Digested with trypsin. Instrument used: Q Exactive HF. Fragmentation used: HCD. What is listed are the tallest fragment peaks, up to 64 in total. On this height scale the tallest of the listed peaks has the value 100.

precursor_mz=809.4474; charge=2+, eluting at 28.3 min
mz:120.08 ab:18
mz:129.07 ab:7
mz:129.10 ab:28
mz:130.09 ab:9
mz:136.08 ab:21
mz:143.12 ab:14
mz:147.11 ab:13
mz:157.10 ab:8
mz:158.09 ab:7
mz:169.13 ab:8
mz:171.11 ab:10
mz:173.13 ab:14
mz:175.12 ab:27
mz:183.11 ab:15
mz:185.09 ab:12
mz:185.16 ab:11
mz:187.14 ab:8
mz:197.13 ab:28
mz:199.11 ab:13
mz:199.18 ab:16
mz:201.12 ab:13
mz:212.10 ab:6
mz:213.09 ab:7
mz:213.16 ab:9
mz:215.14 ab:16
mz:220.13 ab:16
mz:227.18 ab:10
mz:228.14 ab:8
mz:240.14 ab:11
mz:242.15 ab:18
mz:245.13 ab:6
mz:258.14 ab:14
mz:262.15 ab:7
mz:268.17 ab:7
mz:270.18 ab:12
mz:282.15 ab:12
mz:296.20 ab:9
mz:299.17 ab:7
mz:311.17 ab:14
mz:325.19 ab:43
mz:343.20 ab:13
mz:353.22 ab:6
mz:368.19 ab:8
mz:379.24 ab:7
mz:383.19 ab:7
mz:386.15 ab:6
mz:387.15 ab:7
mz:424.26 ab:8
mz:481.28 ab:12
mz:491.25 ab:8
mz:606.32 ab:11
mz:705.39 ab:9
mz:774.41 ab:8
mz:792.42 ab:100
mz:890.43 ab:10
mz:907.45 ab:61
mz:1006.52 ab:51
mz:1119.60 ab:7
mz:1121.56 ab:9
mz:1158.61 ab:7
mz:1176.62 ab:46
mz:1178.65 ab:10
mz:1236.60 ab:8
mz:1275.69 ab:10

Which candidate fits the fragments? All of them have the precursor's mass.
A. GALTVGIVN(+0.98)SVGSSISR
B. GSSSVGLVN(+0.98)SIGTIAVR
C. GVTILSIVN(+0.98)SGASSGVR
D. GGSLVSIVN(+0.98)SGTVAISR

Choice A (GALTVGIVN(+0.98)SVGSSISR). Tally of matched b and y ions: 12 for A, 1 for B, 3 for C and 1 for D.

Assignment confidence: 0.99
Peak assignments: [(129.07, "b2"), (129.10, "internal VG-CO"), (143.12, "internal GI-CO"), (157.10, "internal VG"), (158.09, "y1-NH3"), (171.11, "internal GI"), (173.13, "internal TV-CO"), (175.12, "y1"), (183.11, "internal TV-H2O"), (185.16, "internal IV-CO"), (187.14, "internal LT-CO"), (197.13, "internal LT-H2O"), (201.12, "internal TV"), (213.16, "internal IV"), (215.14, "internal LT"), (240.14, "internal TVG-H2O"), (242.15, "b3"), (245.13, "y2-NH3"), (258.14, "internal TVG"), (270.18, "internal VGI"), (325.19, "b4-H2O"), (343.20, "b4"), (424.26, "b5-H2O"), (481.28, "b6-H2O"), (606.32, "y6"), (705.39, "y7"), (774.41, "y8-H2O"), (792.42, "y8"), (890.43, "y9-NH3"), (907.45, "y9"), (1006.52, "y10"), (1119.60, "y11"), (1158.61, "y12-H2O"), (1176.62, "y12"), (1275.69, "y13")]